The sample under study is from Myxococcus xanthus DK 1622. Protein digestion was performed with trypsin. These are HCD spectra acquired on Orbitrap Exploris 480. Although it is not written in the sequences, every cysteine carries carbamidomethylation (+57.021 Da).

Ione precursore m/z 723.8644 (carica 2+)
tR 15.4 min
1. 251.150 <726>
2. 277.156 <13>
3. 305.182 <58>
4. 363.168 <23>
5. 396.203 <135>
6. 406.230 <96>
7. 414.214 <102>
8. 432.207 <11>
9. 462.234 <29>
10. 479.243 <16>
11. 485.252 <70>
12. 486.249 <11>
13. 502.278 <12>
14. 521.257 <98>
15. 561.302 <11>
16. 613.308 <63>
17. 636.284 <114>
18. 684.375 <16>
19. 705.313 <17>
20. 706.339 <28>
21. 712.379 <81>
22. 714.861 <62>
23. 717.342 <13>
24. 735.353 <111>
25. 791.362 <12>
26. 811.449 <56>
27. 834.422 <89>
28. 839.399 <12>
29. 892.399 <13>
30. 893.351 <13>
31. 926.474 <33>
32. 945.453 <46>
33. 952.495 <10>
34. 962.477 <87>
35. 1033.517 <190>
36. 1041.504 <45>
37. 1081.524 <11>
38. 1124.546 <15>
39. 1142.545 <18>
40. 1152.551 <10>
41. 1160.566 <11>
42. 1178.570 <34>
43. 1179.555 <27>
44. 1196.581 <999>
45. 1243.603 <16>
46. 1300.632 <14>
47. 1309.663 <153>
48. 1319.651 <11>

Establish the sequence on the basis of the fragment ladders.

From precursor m/z 723.8644 and charge 2+, the neutral mass comes to 1445.714 Da.

The y ions, taken from the C-terminus, build up from water plus a proton (19.018):
y? 305.182: +286.164 = residues left unassigned
y? 406.230: +101.048 = T
y? 521.257: +115.027 = D
y? 636.284: +115.027 = D
y? 735.353: +99.069 = V
y? 834.422: +99.069 = V
y? 962.477: +128.055 = Q
y? 1033.517: +71.040 = A
y? 1196.581: +163.064 = Y
y? 1309.663: +113.082 = L/I
The whole peptide (MH+) lies 137.06 above the last y ion, matching H

b series (read from the N-terminus; start 1.007, a proton):
b2 251.150: +250.143 = a gap that fits H + L/I (order open)
b3 414.214: +163.064 = Y
b4 485.252: +71.038 = A
b5 613.308: +128.056 = Q
b6 712.379: +99.071 = V
b7 811.449: +99.070 = V
b8 926.474: +115.025 = D
b9 1041.504: +115.030 = D
b10 1142.545: +101.041 = T
b11 1243.603: +101.058 = T
Delta mass, final b ion to full peptide (MH+ minus water): 185.11 = a gap that fits G + K (order open)

These steps get as far as HLYAQVVDDTT[185.11 Da], leaving the gaps open. Read L as L or I.

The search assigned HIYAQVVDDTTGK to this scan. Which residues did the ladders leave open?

GK weighs 185.116, for the gap of 185.11.
The peptide's calculated mass is 1445.715 Da.

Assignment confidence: firm, 99%
Peak labels: y3 305.182; y4 406.230; y5 521.257; y6 636.284; y7 735.353; y8 834.422; y9 962.477; y10 1033.517; y11 1196.581; y12 1309.663; b2 251.150; b3 414.214; b4 485.252; b5 613.308; b6 712.379; b7 811.449; b8 926.474; b9 1041.504; b10 1142.545; b11 1243.603; y7-18 717.342; y9-17 945.453; y11-18 1178.570; y11-17 1179.555; b3-18 396.203; b10-18 1124.546; parent-18^2+ 714.861; int. IY 277.156; int. YAQ 363.168; int. YAQV 462.234